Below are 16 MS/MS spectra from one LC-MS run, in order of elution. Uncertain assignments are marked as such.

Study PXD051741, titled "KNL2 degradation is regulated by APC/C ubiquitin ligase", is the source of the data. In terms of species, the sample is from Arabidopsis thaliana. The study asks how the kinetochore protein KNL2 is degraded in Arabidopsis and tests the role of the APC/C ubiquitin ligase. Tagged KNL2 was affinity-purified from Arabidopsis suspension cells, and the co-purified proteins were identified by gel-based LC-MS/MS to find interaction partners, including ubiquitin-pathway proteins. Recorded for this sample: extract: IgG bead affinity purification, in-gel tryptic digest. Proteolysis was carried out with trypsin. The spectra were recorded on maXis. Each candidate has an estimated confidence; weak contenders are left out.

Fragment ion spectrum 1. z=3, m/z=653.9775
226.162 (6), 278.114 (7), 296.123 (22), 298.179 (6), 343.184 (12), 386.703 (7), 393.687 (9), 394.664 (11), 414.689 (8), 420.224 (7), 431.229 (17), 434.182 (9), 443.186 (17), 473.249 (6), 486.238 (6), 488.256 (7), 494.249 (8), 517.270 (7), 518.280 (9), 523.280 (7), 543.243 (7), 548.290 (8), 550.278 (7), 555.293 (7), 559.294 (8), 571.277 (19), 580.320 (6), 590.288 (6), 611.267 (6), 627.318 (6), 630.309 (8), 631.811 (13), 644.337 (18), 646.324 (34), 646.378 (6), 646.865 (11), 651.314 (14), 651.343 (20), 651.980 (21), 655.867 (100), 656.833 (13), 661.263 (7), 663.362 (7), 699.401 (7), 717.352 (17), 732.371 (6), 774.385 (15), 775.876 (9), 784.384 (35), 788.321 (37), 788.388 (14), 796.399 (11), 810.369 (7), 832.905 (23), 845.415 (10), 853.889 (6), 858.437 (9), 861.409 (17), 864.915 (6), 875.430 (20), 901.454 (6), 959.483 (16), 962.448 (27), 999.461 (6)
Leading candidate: [-17.0265]-QSPPPPQQQQSQSQQQR [90%]
Share of listed intensity explained: 24%
Neutral mass: 1958.911 Da
Order taken from the database: Q1-P3, P5-Q10, Q15-R17
Peak assignments:
ion	m/z
b3-H2O	278.114
b3	296.123
internal PPPQ	420.224
y3	431.229
y8-H2O++	486.238
y4	559.294
y5	646.324
y6	774.385
y13-NH3++	775.876
y13++	784.384
y14++	832.905
y7	861.409

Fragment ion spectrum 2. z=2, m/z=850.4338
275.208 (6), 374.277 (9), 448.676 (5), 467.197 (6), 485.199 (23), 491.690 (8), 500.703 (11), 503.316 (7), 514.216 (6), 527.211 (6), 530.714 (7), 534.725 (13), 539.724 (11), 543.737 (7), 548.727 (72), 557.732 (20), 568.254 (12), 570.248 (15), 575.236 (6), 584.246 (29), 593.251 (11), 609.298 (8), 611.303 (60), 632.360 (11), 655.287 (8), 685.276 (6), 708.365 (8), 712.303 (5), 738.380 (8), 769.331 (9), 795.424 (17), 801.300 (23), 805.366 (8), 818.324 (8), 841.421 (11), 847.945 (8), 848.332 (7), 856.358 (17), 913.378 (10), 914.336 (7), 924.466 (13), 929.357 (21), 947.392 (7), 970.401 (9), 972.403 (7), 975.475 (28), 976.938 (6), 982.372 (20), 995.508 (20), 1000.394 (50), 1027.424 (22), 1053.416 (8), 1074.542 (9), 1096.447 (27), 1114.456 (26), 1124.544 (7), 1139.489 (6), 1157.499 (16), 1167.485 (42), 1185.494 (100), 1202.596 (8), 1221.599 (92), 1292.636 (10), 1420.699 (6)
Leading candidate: QLQQQVGLGESSSGPGK [90%]
Share of listed intensity explained: 7%
Neutral mass: 1698.853 Da
Order taken from the database: Q1-Q4, G7-L8, G9-K17
Peak assignments:
ion	m/z
b5-NH3	609.298
b6-NH3	708.365
y9	805.366
precursor-H2O++	841.421
y11	975.475
y12	1074.542
y13	1202.596

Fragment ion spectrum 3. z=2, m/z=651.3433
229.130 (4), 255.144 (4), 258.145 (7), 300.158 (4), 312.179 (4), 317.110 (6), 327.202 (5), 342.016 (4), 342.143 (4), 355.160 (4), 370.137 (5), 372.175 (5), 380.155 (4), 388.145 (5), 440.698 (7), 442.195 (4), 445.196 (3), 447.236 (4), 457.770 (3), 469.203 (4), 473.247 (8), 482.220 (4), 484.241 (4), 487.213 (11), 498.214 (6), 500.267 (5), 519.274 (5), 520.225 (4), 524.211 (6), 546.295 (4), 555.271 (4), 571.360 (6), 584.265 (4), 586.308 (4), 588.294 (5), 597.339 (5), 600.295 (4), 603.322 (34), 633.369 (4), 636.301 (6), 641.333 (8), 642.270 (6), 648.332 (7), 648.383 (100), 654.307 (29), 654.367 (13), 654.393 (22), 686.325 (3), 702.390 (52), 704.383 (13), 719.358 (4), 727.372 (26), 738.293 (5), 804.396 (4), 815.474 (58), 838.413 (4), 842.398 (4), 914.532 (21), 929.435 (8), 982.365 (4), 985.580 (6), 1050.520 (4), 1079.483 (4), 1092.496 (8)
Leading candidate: GGSDAVIVGGNTVR [90%]
Share of listed intensity explained: 34%
Neutral mass: 1300.672 Da
Order taken from the database: G1-D4, G10-R14
Peak assignments:
ion	m/z
b4	317.110
internal IVGG	327.202
b5-H2O	370.137
b5	388.145
y9++	457.770
b6-H2O	469.203
b6	487.213
y5	546.295
b7	600.295
y6	603.322
y7	702.390
y8	815.474
y9	914.532
y10	985.580

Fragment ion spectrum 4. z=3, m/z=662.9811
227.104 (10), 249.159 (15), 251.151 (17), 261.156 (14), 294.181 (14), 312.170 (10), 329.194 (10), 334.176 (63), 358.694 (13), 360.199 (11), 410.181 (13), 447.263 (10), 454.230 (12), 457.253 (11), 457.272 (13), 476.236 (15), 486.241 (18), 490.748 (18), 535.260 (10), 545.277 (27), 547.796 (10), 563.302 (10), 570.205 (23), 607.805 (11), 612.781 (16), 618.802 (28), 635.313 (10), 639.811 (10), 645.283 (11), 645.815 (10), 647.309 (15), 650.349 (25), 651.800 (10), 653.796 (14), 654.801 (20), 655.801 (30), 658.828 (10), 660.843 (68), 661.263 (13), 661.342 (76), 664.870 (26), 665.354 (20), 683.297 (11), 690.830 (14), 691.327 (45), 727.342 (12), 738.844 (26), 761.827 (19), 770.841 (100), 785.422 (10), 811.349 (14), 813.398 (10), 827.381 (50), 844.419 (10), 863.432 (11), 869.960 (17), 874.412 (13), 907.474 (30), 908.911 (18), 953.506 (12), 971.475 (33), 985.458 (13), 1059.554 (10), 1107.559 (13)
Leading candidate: GLYLC[+57.0215]GSGAHPGGGVM[+15.9949]GAPGR [90%]
Share of listed intensity explained: 37%
Neutral mass: 1985.921 Da
Order taken from the database: G1-L2, G6-S7, G8-H10, G12-M16, G17-A18, P19-R21
Peak assignments:
ion	m/z
y3-NH3	312.170
y3	329.194
b3	334.176
b4	447.263
y5	457.253
y11++	486.241
y14++	618.802
y15-NH3++	653.796
y16-CH4SO++	658.828
y16++	690.830
y17-CH4SO++	738.844
y17-H2O++	761.827
y17++	770.841
y18++	827.381
y10	874.412
y11-CH4SO	907.474
y19++	908.911
y11	971.475

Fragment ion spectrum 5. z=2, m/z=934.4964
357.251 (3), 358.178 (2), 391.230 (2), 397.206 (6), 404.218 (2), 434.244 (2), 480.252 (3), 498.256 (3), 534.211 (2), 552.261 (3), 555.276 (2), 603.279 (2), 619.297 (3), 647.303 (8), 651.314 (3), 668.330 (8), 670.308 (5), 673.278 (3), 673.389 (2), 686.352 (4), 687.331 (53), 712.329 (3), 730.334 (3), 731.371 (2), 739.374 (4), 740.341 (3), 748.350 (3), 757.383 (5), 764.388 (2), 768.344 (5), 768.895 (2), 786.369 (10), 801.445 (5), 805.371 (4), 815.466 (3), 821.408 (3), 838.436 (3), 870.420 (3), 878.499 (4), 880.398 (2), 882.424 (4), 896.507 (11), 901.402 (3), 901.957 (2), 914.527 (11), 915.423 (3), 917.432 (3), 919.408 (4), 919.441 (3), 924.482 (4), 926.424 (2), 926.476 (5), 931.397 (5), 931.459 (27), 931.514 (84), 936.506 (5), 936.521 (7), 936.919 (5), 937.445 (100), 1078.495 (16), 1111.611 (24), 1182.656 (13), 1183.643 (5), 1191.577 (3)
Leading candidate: VAASNGSVAPNVQTTNPLK [90%]
Share of listed intensity explained: 13%
Neutral mass: 1866.978 Da
Order taken from the database: V1-V8, P10-V12, T14-N16, P17-K19
Peak assignments:
ion	m/z
y3	357.251
b8-H2O	668.330
y6	673.389
b8	686.352
b9-H2O	739.374
b9	757.383
y7	801.445
y10	1111.611
y11	1182.656

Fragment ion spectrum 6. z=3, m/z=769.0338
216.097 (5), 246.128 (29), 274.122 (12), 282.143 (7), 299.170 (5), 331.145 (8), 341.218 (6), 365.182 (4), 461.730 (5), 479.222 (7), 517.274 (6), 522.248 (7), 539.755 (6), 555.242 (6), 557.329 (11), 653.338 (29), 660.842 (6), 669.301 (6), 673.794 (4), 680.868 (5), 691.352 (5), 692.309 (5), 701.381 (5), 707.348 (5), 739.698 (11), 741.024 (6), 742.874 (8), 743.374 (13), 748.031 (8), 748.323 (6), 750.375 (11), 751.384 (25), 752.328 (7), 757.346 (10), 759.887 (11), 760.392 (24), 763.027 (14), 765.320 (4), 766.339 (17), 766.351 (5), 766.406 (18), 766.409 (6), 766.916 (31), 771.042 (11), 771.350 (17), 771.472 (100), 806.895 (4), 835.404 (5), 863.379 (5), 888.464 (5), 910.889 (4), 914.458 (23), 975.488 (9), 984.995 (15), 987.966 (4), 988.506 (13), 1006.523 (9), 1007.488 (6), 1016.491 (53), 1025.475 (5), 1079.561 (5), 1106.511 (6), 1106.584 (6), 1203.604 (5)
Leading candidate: C[+57.0215]IGM[+15.9949]TIETRPDYC[+57.0215]LGPHLR [90%]
Share of listed intensity explained: 24%
Neutral mass: 2304.080 Da
Order taken from the database: C1-I2, T5-I6, T8-R9, P10-R19
Peak assignments:
ion	m/z
a2	246.128
b2	274.122
b3	331.145
b9++	539.755
b6	692.309
y12++	742.874
y12++ 13C	743.374
precursor-H2O+++	763.027
y15++	914.458
y17-H2O++	1007.488
y17++	1016.491

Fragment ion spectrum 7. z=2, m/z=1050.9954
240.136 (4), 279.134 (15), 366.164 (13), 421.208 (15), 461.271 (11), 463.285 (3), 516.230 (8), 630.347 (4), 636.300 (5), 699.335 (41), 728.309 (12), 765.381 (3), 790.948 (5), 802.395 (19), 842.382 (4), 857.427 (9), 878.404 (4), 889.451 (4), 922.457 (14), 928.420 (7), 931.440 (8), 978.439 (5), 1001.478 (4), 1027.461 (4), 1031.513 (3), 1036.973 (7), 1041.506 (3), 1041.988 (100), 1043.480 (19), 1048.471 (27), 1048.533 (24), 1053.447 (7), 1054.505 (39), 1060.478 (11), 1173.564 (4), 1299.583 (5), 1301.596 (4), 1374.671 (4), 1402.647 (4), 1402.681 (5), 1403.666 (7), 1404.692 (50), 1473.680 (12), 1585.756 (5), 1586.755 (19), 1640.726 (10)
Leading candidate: EEEKPDSILEEPEDSNIK [90%]
Share of listed intensity explained: 36%
Neutral mass: 2099.976 Da
Order taken from the database: P5-D6, S7-I8, P12-D14, S15-K18
Peak assignments:
ion	m/z
y4	461.271
b4	516.230
b6	728.309
y7	802.395
y15++	857.427
b8	928.420
y8	931.440
b9	1041.506
precursor-H2O++	1041.988
y9	1060.478
y10	1173.564
b11	1299.583
y14	1585.756
b14	1640.726

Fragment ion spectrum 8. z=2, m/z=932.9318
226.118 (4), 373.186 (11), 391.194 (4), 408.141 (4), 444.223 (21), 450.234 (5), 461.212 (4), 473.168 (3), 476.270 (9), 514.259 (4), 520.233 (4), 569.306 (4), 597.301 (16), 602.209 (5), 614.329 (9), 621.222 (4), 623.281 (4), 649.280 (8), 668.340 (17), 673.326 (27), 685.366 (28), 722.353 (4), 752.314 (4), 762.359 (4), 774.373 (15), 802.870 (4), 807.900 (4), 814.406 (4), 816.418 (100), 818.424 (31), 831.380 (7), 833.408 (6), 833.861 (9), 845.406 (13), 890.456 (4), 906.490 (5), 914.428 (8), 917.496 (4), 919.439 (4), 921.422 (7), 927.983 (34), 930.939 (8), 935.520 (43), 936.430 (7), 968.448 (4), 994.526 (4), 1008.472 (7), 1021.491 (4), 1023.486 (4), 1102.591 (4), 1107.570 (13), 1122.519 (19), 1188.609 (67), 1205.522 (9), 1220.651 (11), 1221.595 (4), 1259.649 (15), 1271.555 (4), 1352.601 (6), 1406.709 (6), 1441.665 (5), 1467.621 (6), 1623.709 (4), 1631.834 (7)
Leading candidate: VVAQDFGGEEALEESER [90%]
Share of listed intensity explained: 11%
Neutral mass: 1863.849 Da
Order taken from the database: A3-Q4, S15-R17
Peak assignments:
ion	m/z
y3-H2O	373.186
y3	391.194
y4	520.233
y5	649.280
y6	762.359
b8	774.373
y7	833.408
y15++	833.861
y11	1205.522
y12	1352.601
y13	1467.621
Looks chimeric with: SLGYGYVNYATPQDASR [z=2] - y6 673.326, y8 845.406, y9 1008.472, y10 1122.519, y13 1441.665

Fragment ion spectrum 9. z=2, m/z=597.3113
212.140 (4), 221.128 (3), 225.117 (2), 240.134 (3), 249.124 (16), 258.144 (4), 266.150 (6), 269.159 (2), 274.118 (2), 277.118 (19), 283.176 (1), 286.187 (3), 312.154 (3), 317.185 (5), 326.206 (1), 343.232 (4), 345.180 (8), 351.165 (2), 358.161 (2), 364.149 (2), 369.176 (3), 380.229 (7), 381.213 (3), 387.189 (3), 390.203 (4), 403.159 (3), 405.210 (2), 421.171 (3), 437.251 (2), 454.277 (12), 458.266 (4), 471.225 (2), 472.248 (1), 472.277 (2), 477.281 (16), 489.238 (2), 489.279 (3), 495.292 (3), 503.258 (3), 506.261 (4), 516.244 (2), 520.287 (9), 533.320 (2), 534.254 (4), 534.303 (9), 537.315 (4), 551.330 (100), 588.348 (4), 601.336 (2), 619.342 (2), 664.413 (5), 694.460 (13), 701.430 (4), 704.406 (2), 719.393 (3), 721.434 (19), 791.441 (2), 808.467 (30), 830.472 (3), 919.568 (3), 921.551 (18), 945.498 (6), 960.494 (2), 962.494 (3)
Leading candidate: TFDELVLNSR [90%]
Share of listed intensity explained: 10%
Neutral mass: 1192.608 Da
Order taken from the database: T1-F2, L7-R10
Peak assignments:
ion	m/z
a2	221.128
b2	249.124
b3	364.149
y4-NH3	472.248
y4	489.279
y5	588.348
y6	701.430
y7	830.472
y8	945.498

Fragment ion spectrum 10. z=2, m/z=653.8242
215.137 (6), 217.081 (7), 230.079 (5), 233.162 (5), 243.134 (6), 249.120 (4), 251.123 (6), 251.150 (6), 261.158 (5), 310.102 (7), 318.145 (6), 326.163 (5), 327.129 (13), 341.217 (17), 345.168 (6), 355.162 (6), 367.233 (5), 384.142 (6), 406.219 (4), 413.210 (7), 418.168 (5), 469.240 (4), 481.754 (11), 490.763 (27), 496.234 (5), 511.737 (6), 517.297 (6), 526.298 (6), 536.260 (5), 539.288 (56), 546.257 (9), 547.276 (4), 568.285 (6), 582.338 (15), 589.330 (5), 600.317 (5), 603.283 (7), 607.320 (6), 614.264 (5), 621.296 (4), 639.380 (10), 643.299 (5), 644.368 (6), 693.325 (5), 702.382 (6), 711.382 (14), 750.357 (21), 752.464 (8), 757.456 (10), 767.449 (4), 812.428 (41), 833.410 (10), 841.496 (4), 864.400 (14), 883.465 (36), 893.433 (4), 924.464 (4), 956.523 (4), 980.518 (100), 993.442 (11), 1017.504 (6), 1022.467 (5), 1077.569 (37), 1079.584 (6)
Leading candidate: NDPPATEFFIR [99%]
Share of listed intensity explained: 55%
Neutral mass: 1305.634 Da
Order taken from the database: N1-D2, F8-R11
Peak assignments:
ion	m/z
b2	230.079
internal FI-CO	233.162
internal FI	261.158
b3-NH3	310.102
b3	327.129
y8-H2O++	481.754
y8++	490.763
y9++	539.288
internal PATEF	546.257
y4	582.338
internal PATEFF	693.325
y5	711.382
y6	812.428
y7	883.465
y8	980.518
y9	1077.569

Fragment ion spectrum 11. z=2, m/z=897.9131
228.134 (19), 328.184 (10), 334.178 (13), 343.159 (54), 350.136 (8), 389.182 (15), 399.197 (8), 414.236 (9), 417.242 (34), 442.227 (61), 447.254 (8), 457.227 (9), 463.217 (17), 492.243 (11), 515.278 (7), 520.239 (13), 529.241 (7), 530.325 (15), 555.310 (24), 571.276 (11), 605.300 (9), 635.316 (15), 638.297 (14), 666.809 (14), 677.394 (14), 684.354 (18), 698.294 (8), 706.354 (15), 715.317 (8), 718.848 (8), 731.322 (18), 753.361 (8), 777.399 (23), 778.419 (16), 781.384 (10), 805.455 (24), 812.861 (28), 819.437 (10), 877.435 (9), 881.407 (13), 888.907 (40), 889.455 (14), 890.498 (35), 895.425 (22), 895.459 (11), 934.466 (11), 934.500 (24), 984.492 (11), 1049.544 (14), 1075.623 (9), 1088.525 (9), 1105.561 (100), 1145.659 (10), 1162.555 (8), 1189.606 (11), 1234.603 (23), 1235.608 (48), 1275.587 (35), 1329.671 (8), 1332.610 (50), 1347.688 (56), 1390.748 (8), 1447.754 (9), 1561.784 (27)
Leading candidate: GLYEGPDEDLAAM[+15.9949]LER [99%]
Share of listed intensity explained: 28%
Neutral mass: 1793.812 Da
Order taken from the database: G1-L2, P6-E8, A12-M13, L14-R16
Peak assignments:
ion	m/z
b3	334.178
internal YEG	350.136
y3	417.242
b4	463.217
a5	492.243
b5	520.239
y5	635.316
y11++	638.297
y12++	666.809
y6	706.354
y13++	731.322
y14++	812.861
y7	819.437
precursor-H2O++	888.907
y8	934.466
y11	1275.587
y12	1332.610

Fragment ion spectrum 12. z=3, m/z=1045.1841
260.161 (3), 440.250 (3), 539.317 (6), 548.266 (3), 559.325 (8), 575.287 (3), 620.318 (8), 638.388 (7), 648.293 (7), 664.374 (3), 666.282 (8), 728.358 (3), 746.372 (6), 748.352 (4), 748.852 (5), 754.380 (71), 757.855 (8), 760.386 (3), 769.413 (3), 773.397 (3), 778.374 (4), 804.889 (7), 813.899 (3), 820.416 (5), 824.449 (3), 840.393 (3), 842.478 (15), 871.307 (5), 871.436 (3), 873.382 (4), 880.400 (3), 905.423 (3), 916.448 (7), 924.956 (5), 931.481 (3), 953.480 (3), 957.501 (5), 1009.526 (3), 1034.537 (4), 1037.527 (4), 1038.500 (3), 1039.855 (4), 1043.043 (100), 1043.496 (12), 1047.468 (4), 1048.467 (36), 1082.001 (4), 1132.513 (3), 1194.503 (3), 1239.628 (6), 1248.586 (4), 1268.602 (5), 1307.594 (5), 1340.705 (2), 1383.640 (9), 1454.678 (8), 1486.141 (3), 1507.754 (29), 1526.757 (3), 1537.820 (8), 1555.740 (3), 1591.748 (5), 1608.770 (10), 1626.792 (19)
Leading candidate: IYVFNSFANQNNTIPGNPNADPPTWTLK [60%]; else other [40%]
Neutral mass: 3132.530 Da
Peak assignments:
ion	m/z
y11++	620.318
y14++	754.380
y7	842.478
b7	871.436
y8	957.501
b9-H2O	1038.500
y11	1239.628
y14	1507.754
b14-H2O	1608.770
b14	1626.792

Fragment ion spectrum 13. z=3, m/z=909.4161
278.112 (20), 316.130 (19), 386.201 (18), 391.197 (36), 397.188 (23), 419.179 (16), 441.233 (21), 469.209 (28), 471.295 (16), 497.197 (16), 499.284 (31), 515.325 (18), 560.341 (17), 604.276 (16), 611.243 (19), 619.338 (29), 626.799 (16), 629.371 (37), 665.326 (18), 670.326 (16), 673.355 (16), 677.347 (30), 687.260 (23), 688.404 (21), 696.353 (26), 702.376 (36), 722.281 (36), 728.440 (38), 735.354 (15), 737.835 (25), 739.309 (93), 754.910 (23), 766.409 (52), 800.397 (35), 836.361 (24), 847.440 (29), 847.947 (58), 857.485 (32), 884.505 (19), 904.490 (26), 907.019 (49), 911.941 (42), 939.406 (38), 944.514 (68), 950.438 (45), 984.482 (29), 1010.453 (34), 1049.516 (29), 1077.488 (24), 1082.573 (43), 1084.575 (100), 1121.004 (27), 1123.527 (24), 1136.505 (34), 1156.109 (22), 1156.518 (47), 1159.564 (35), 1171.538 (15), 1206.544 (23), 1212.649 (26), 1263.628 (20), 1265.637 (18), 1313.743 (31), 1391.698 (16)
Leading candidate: EWVASSLDFDKDYDASMFETTIR [90%]
Share of listed intensity explained: 14%
Neutral mass: 2725.226 Da
Order taken from the database: E1-W2, S6-D14, S16-M17, E19-R23
Peak assignments:
ion	m/z
b2	316.130
b3-H2O	397.188
y5	619.338
y6	766.409
b14++	836.361
y8	984.482
y18++	1077.488
y19++	1121.004
y20++	1156.518

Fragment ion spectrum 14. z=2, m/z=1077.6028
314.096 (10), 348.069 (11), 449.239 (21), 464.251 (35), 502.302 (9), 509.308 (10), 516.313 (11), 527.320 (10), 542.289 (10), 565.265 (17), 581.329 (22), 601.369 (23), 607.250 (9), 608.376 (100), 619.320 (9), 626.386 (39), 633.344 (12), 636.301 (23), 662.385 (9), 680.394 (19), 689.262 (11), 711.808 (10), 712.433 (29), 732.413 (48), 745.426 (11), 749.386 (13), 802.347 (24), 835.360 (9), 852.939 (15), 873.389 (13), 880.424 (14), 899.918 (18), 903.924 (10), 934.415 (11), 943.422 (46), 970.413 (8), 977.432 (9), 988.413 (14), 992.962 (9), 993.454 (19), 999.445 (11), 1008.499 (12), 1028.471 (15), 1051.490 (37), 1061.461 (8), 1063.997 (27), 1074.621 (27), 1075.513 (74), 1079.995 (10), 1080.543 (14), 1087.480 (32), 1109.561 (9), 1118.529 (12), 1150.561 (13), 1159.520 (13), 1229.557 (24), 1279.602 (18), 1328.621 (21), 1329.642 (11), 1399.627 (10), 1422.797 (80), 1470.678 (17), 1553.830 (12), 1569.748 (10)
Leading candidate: VFAAVLMPGSSSPVVPVIEVR [60%]; else other [40%]
Neutral mass: 2153.191 Da
Peak assignments:
ion	m/z
y4	516.313
b6	601.369
y6	712.433
b7	732.413
y14	1422.797
y15	1553.830

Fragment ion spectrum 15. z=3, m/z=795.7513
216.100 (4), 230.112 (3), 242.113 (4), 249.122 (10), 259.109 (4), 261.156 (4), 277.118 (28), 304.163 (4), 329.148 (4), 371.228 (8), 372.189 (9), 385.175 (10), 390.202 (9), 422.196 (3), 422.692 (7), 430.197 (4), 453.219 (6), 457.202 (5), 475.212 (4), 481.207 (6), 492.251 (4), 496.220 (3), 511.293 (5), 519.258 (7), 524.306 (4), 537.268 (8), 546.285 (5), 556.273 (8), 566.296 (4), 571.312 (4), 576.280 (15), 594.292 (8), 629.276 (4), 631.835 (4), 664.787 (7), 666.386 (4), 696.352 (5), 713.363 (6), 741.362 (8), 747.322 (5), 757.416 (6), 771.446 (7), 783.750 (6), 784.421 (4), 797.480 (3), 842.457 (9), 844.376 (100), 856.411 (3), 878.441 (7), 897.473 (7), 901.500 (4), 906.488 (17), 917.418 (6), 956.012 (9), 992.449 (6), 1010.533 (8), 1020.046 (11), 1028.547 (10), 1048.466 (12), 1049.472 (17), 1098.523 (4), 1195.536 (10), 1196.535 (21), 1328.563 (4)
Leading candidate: GTTSQVQTAEQLIQEFIINHK [90%]
Share of listed intensity explained: 24%
Neutral mass: 2384.232 Da
Order taken from the database: G1-S4, T8-L12, Q14-E15, F16-I17, I18-K21
Peak assignments:
ion	m/z
b3-H2O	242.113
b4-H2O	329.148
internal EFI-H2O	372.189
internal EFI	390.202
b5-H2O	457.202
b5	475.212
y4	511.293
b6-H2O	556.273
y9++	571.312
y6	771.446
y14++	842.457
b9-H2O	856.411
y15-H2O++	897.473
y15++	906.488
y16++	956.012
y8-H2O	1010.533
y17++	1020.046
y8	1028.547

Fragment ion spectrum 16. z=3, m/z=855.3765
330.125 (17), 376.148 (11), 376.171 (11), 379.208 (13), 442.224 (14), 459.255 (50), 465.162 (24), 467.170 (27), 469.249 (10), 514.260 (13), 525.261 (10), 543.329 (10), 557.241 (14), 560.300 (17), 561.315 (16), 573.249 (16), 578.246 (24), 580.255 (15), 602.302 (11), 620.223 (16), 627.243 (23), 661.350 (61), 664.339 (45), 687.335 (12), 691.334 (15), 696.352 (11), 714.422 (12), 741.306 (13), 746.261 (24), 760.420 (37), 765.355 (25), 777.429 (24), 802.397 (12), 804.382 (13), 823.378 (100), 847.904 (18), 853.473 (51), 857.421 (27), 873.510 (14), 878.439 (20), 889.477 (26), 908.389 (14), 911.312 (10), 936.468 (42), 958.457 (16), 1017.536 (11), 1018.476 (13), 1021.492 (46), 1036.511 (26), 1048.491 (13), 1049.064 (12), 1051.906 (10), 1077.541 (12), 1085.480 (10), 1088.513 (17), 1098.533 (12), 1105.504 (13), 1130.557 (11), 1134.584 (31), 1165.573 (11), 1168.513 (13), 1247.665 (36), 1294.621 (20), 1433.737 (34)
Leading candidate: [+42.0106]-SVM[+15.9949]DESGM[+15.9949]FNVQQTIGSVLC[+57.0215]C[+57.0215]K [90%]
Share of listed intensity explained: 20%
Neutral mass: 2563.108 Da
Order taken from the database: S1-V2, D4-E5, S6-M8, F9-Q12, Q13-T14, G16-V18, C20-K22
Peak assignments:
ion	m/z
b3	376.148
y3	467.170
y4	580.255
b5	620.223
b7-H2O	746.261
y7	823.378
b8	911.312
y8	936.468
y10	1165.573
y20++	1168.513